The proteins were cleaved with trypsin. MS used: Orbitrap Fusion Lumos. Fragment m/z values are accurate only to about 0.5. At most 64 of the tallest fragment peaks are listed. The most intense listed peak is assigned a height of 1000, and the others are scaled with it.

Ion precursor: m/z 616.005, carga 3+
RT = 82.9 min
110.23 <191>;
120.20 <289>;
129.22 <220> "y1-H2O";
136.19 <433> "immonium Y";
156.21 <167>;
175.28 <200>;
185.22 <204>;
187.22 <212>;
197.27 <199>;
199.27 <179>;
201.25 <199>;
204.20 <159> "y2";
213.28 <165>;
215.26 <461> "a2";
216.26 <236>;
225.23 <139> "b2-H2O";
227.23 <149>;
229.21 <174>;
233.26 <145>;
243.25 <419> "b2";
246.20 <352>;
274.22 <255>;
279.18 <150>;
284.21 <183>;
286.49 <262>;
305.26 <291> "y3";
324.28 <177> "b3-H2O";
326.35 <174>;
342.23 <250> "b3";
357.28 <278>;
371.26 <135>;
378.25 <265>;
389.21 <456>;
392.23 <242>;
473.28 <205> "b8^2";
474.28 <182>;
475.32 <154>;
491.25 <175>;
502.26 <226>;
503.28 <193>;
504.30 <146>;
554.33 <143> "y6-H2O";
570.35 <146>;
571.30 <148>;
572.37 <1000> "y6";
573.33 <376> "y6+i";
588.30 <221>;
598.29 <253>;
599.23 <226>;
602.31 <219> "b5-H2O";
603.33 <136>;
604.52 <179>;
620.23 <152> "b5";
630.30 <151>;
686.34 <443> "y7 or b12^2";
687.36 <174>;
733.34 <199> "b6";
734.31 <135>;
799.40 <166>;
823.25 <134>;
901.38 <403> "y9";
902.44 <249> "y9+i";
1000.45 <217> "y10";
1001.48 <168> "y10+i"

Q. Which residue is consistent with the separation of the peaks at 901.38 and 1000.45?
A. It works out to 99.07, which fits valine (V) (residue mass 99.07).

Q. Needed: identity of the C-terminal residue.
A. Lysine, i.e. K.

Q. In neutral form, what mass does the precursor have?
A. Subtract 1.00728 from the m/z and multiply the result by 3: 1844.993 Da.

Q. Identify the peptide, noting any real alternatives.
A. ELVYDLIVSQNPGLTGK
Assignment confidence: confident, 99%

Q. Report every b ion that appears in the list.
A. b2, b3, b5, b6 and b8.

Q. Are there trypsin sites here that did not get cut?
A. The peptide contains none.

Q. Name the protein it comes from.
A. Virion structural protein (SPN3US_0237, G5DEY0), residues 10 to 26.